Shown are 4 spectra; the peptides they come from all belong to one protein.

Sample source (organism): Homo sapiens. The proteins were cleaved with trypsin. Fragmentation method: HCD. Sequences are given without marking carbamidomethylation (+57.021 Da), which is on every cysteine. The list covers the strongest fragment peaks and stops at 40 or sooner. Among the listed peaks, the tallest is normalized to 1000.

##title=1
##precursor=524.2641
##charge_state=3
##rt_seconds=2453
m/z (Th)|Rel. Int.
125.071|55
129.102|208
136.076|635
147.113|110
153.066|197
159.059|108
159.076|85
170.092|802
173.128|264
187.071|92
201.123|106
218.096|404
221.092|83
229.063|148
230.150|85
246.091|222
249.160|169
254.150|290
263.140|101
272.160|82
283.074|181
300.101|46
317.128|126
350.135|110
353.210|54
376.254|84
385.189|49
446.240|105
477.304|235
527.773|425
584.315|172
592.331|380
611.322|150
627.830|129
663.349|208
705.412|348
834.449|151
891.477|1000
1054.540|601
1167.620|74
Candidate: NMASLYGQ[+0.9840]LDTTKK 99%
Fragment annotation: 891.477 = y8; 136.076 = imm Y; 1054.540 = y9; 527.773 = y9^2; 218.096 = a2; 592.331 = y5; 705.412 = y6; 254.150 = internal-ASL-H2O; 173.128 = internal-SL-CO; 477.304 = y4; 246.091 = b2; 663.349 = y12^2; 129.102 = y1-H2O; 584.315 = y10^2; 834.449 = y7; 229.063 = b2-NH3; 627.830 = y11^2; 317.128 = b3; 350.135 = internal-YGQ[+0.9840]; 147.113 = y1; 201.123 = internal-SL; 446.240 = y8^2; 187.071 = internal-GQ[+0.9840]; 159.076 = internal-AS; 230.150 = y4-H2O^2; 376.254 = y3; 221.092 = internal-YG; 272.160 = internal-ASL; 1167.620 = y10; 353.210 = y6^2; 300.101 = b3-NH3

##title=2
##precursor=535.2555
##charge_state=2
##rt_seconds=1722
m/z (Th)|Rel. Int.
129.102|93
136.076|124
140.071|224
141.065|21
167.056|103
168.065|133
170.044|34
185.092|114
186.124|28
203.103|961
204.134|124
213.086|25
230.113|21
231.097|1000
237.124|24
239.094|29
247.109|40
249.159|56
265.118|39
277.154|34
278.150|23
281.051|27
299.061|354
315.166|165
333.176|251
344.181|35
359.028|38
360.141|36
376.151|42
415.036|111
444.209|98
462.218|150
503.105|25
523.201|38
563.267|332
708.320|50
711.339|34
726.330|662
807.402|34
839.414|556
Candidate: TQ[+0.9840]IYTEEGK 99%
Fragment annotation: 231.097 = b2; 203.103 = a2; 726.330 = y6; 839.414 = y7; 563.267 = y5; 333.176 = y3; 315.166 = y3-H2O; 462.218 = y4; 204.134 = y2; 136.076 = imm Y; 444.209 = y4-H2O; 129.102 = y1-H2O; 249.159 = internal-IY-CO; 708.320 = y6-H2O; 247.109 = internal-YT-H2O; 265.118 = internal-YT; 523.201 = internal-YTEE; 360.141 = internal-TEE; 344.181 = b3; 277.154 = internal-IY; 186.124 = y2-H2O; 213.086 = b2-H2O; 237.124 = internal-YT-CO

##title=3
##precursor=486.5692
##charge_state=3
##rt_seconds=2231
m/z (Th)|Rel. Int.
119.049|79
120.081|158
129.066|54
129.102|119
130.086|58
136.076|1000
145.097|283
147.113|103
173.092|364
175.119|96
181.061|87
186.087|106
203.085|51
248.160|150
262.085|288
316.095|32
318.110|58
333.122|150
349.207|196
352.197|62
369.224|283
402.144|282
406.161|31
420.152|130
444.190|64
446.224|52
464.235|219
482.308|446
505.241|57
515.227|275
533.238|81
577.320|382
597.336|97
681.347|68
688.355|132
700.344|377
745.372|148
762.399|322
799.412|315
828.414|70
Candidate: NM[+15.9949]ASLYGQLDTTK 99%
Fragment annotation: 136.076 = imm Y; 577.320 = y5; 762.399 = y7; 262.085 = b2; 402.144 = b4-H2O; 515.227 = b5-H2O; 464.235 = y4; 349.207 = y3; 248.160 = y2; 333.122 = b3; 745.372 = y7-NH3; 688.355 = y6-NH3; 420.152 = b4; 129.102 = y1-H2O; 186.087 = internal-GQ; 147.113 = y1; 533.238 = b5; 130.086 = y1-NH3; 505.241 = a5; 446.224 = y4-H2O; 316.095 = b3-NH3

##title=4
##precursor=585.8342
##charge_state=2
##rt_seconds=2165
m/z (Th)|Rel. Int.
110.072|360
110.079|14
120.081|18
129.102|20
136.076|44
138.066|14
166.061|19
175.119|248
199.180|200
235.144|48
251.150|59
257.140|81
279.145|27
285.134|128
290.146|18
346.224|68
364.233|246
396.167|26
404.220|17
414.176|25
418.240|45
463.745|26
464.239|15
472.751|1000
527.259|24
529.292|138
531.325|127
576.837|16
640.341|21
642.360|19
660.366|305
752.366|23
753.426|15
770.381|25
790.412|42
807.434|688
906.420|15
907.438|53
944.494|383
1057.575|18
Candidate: IIHFEIKDR 99%
Fragment annotation: 472.751 = y7^2; 807.434 = y6; 944.494 = y7; 110.072 = imm H; 660.366 = y5; 175.119 = y1; 364.233 = b3; 199.180 = a2; 529.292 = y8^2; 285.134 = internal-HF; 531.325 = y4; 257.140 = internal-HF-CO; 346.224 = b3-H2O; 251.150 = internal-IH; 418.240 = y3; 790.412 = y6-NH3; 396.167 = internal-HFE-H2O; 463.745 = y7-H2O^2; 414.176 = internal-HFE; 527.259 = internal-IHFE; 640.341 = b5; 642.360 = y5-H2O; 1057.575 = y8; 290.146 = y2; 120.081 = imm F; 404.220 = y6^2; 464.239 = y7-NH3^2; 753.426 = b6

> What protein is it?
Netrin-G1 (NTNG1, Q9Y2I2).

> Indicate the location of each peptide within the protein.
TQIYTEEGK (35-43), IIHFEIKDR (220-228), NMASLYGQLDTTK (239-251), NMASLYGQLDTTKK (239-252).

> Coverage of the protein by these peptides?
Sequence coverage: 32/539 residues, 6%.